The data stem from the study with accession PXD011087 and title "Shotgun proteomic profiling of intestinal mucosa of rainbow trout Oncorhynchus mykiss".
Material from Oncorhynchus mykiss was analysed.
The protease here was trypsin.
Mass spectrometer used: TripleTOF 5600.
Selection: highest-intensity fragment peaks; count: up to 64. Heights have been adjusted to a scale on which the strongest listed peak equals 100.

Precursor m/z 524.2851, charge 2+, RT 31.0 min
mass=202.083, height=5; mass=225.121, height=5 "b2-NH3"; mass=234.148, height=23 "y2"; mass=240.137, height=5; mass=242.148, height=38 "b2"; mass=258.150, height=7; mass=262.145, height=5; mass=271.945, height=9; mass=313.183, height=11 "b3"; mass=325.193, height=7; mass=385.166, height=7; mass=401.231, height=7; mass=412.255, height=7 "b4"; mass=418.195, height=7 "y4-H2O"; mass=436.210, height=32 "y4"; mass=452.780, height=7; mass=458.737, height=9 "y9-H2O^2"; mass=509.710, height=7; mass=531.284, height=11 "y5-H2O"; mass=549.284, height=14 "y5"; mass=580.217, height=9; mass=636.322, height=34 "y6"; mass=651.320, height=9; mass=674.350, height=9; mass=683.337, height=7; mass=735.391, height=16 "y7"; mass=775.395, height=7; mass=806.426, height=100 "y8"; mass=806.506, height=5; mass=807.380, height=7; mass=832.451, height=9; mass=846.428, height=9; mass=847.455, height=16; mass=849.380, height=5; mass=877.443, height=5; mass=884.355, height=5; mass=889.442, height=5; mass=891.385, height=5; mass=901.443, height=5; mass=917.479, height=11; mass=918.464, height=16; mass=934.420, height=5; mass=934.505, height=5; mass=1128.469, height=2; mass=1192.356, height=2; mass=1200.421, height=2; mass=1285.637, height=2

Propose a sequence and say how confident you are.
  IQAVSISDSK	confident